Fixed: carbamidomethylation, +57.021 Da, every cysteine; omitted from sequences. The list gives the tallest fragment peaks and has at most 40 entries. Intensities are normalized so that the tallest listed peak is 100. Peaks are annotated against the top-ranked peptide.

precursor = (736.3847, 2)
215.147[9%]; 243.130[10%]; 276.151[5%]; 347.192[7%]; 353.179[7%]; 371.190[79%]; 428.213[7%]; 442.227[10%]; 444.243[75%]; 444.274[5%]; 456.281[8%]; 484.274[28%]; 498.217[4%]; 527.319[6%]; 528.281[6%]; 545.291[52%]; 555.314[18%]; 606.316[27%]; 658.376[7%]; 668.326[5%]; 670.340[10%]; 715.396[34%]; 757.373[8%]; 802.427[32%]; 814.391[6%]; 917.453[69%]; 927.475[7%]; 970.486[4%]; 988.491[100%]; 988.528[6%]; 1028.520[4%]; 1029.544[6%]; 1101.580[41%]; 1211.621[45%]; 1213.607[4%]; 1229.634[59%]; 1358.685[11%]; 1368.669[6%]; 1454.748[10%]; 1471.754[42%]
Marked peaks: b2 at 243.130, y2 at 276.151, y3 at 347.192, b3-H2O at 353.179, b3 at 371.190, int QIAD at 428.213, int EQIA at 442.227, y4 at 444.243, a4 at 456.281, b4 at 484.274, a5 at 527.319, y5 at 545.291, b5 at 555.314, y12-H2O++ at 606.316, y6 at 658.376, b6 at 670.340, y7 at 715.396, b7 at 757.373, y8 at 802.427, b8 at 814.391, y9 at 917.453, b9 at 927.475, y10-H2O at 970.486, y10 at 988.491, b10 at 1028.520, y11 at 1101.580, y12-H2O at 1211.621, y12 at 1229.634, y13 at 1358.685, p at 1471.754
Proposed peptide: LEQIADSGITPAEK
Match probability: 99%
Modifications: none | Precursor mass error: -1.2 ppm | Matched intensity: 93% | Bond coverage: 12 of 13 | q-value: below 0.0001 | From protein: Glutamate--cysteine ligase (CCNA_03527, A0A0H3CDJ0) | Residues: 418-431

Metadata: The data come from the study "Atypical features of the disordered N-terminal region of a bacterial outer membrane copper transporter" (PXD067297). The sample was sourced from Caulobacter vibrioides NA1000. Protease: trypsin. Note that the instrument was timsTOF Pro.